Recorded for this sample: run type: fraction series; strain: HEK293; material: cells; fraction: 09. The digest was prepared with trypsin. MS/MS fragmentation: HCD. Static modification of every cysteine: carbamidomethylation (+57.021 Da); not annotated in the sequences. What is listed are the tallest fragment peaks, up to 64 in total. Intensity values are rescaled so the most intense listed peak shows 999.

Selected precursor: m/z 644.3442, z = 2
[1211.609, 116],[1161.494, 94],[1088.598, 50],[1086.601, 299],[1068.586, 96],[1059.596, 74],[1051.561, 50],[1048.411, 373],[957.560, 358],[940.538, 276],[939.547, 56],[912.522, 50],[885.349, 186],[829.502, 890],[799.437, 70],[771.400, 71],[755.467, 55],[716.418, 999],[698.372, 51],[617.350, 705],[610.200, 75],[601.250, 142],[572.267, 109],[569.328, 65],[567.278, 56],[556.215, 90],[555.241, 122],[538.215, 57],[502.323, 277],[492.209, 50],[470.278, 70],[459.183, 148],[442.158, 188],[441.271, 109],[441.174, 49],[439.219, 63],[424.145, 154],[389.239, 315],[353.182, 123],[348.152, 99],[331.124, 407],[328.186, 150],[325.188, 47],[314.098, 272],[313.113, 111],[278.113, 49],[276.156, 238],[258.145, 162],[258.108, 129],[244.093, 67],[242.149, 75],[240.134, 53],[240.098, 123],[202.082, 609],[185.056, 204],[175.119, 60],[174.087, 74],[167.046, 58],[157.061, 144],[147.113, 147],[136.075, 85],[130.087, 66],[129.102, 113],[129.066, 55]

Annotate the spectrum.
129.102 y1-H2O; 130.087 y1-NH3; 147.113 y1; 174.087 a2; 185.056 b2-NH3; 202.082 b2; 242.149 QL internal; 244.093 NQ[Deamidated] internal; 258.108 Q[Deamidated]Q internal; 258.145 y2-H2O; 276.156 y2; 313.113 b3-H2O; 314.098 b3-NH3; 328.186 LVD internal; 331.124 b3; 389.239 y3; 441.174 b4-H2O; 441.271 LVDI internal; 442.158 b4-NH3; 459.183 b4; 470.278 y8-H2O^2; 502.323 y4; 555.241 b5-NH3; 572.267 b5; 617.350 y5; 716.418 y6; 829.502 y7; 939.547 y8-H2O; 940.538 y8-NH3; 957.560 y8; 1068.586 y9-H2O; 1086.601 y9

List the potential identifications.
SNQ[Deamidated]QLVDIIEK [near certain]